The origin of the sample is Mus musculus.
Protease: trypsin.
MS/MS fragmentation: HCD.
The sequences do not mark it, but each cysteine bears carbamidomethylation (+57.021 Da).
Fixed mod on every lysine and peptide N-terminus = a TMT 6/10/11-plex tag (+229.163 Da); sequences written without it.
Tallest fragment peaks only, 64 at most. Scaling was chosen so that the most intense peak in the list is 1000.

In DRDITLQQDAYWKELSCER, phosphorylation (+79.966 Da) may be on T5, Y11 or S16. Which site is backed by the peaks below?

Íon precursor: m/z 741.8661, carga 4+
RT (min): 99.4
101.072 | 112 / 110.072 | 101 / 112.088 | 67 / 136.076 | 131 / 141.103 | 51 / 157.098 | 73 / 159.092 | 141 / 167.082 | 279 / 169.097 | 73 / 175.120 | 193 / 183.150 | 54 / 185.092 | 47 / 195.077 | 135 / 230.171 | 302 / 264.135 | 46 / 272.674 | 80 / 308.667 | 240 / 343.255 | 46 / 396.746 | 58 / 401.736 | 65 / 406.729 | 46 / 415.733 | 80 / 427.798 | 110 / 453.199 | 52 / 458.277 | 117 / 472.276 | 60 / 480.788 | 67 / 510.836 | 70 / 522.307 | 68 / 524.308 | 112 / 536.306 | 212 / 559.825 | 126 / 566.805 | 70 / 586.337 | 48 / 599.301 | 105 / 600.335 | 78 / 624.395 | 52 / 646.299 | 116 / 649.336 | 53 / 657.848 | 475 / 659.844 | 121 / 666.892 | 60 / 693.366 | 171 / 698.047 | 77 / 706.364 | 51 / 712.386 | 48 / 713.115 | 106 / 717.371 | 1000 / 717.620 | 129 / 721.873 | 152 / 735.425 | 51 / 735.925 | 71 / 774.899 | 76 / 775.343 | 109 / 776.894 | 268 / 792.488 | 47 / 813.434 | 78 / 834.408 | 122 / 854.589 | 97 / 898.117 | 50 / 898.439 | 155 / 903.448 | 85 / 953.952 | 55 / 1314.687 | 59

The position is S16, as in DRDITLQQDAYWKELS[Phospho]CER. For b13³⁺ at 698.047 and b11²⁺ at 774.899, S16 gives a match and placement on Y11 gives none. What is seen for b7²⁺ at 536.306, b9²⁺ at 657.848 and b10²⁺ at 693.366 fits S16 and does not fit T5.

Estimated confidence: firm
Fragment assignments:
mz,ion
101.07,Q immonium
112.09,R-NH3 immonium
136.08,Y immonium
159.09,W immonium
175.12,y1
230.17,tag ion
308.67,b3²⁺
406.73,b5-H2O²⁺
415.73,b5²⁺
472.28,b6²⁺
536.31,b7²⁺
566.81,y7-H3PO4²⁺
599.30,b3-NH3
600.34,b8²⁺
646.30,y5-H3PO4
649.34,b9-NH3²⁺
657.85,b9²⁺
659.84,y8-H3PO4²⁺
693.37,b10²⁺
698.05,b13³⁺
712.39,b4-NH3
717.37,precursor-H3PO4⁴⁺
717.62,precursor-H3PO4⁴⁺ M+1
774.90,b11²⁺
775.34,y6-H3PO4
776.89,y10-H3PO4²⁺
813.43,b5-NH3
898.44,y12-H3PO4²⁺
1314.69,b9